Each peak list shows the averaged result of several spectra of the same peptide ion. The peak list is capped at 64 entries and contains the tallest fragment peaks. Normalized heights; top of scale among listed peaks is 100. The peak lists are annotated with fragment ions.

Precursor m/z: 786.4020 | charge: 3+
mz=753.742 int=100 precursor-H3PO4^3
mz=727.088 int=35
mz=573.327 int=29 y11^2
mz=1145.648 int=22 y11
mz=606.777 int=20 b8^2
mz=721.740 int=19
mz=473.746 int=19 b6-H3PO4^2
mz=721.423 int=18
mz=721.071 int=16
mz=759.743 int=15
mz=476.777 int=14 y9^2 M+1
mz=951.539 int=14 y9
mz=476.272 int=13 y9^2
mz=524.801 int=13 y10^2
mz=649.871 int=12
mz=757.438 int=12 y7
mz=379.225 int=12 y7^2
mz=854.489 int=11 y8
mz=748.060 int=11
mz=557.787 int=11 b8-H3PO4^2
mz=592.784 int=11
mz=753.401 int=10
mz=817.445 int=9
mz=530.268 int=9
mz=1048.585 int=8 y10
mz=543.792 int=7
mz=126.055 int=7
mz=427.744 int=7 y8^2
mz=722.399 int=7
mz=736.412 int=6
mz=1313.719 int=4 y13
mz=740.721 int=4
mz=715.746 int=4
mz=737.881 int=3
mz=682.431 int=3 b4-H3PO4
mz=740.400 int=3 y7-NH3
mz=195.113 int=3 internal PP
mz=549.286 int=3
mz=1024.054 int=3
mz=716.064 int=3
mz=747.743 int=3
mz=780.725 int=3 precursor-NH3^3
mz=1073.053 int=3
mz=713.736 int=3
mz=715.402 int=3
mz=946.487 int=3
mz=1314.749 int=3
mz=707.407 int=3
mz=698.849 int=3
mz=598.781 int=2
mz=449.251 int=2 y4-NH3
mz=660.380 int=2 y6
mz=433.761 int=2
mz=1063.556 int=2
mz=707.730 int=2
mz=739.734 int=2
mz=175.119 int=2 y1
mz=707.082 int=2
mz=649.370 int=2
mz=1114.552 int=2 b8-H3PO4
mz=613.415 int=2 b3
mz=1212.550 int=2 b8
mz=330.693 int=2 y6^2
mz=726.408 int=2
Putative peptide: [+144.1021]-RRRS[+79.9663]PS[+79.9663]PAPPPPPPPPPPR (99%)
From protein: Serine/arginine repetitive matrix protein 1 (Srrm1, Q52KI8)

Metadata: The sample under study is from Mus musculus. The experiment used HCD for fragmentation.